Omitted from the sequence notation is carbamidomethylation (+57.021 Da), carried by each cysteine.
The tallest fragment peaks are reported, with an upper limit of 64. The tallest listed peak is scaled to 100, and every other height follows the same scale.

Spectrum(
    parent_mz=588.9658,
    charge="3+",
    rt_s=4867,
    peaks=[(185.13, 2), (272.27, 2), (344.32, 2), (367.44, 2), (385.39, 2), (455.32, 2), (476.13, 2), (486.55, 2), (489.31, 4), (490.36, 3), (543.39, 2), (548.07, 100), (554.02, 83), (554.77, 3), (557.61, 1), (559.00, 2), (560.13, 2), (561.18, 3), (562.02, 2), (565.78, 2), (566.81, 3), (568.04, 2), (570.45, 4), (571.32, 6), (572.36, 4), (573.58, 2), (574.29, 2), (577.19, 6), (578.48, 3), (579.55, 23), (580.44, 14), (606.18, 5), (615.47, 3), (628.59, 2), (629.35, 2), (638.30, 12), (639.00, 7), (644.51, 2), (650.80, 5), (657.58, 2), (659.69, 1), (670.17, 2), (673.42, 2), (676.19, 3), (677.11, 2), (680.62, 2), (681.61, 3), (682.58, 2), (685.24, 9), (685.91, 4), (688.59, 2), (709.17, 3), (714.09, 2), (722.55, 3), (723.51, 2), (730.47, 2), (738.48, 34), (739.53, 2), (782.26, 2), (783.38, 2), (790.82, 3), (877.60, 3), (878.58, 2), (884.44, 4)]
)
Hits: {"TVTVSEADIDQATLSSK": 0.90}
Formula: C73H125N19O31; From protein: VWFD domain-containing protein (A0A8W8NV44); Observed mass: 1763.876 Da; Residues the ladder does not order: T1-K17
Peak annotations: no ion series assigned

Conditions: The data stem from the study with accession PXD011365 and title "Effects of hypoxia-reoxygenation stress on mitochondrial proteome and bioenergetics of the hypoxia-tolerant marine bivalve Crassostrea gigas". The biological material was derived from Magallana gigas. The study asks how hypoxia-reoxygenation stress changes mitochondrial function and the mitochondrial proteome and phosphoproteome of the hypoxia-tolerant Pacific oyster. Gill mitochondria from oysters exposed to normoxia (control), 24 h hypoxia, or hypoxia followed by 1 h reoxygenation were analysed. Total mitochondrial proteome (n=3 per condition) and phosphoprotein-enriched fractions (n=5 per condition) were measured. Conditions of this sample: material: gill mitochondria; extract: phosphoprotein-enriched mitochondrial proteins. Proteins were digested with trypsin. The peptide ions were fragmented by CID. Fragment masses are of low resolution, good to about 0.5 m/z.